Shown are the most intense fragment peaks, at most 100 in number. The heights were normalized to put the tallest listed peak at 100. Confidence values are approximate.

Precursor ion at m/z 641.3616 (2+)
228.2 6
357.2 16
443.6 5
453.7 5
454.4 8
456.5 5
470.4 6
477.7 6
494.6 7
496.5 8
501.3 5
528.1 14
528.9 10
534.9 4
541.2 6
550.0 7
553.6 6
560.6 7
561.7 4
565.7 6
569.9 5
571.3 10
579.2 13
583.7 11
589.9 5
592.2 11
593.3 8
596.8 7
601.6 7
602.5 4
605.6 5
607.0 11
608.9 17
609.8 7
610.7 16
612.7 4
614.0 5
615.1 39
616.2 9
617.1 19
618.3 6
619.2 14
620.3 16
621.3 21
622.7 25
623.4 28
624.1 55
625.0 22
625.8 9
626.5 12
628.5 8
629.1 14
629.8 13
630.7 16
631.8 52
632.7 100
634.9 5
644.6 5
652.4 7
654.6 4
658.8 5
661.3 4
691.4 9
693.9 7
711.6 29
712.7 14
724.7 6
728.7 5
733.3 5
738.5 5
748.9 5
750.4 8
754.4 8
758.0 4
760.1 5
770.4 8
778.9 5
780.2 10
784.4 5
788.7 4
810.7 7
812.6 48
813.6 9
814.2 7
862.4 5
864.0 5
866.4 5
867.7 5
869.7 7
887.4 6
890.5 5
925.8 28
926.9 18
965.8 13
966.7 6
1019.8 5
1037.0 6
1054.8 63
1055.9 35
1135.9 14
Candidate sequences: {"VQEITGTVHGIK": "firm, 99%"}
PTMs: none; Molecular formula: C56H96N16O18; Bond coverage: 9 of 11; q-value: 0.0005; Observed mass: 1280.709 Da; Order not shown by the fragments: T7-V8, G10-I11
Ions assigned: p-H2O++ 632.7 | y10 1054.8 | y8 812.6 | y10 iso1 1055.9 | y7 711.6 | y9 925.8 | y9 iso1 926.9 | b3 357.2 | b11 1135.9 | y7 iso1 712.7 | y10++ 528.1 | b9 965.8 | y11++ 592.2 | b5 571.3 | y8 iso1 813.6 | y4 454.4 | b6 628.5 | b8-H2O 810.7 | b9 iso1 966.7 | b4 470.4 | b2 228.2 | y6 654.6

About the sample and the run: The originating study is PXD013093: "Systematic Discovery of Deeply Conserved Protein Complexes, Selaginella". The origin of the sample is Selaginella moellendorffii. Sample details: run type: fraction series; material: green tissue; extract: native protein extract, size exclusion chromatography; fraction: SEC fraction 06. The peptides result from digestion with trypsin. What were the spectra measured on? Orbitrap Fusion Lumos. MS2 resolution: low (0.5 m/z tolerance).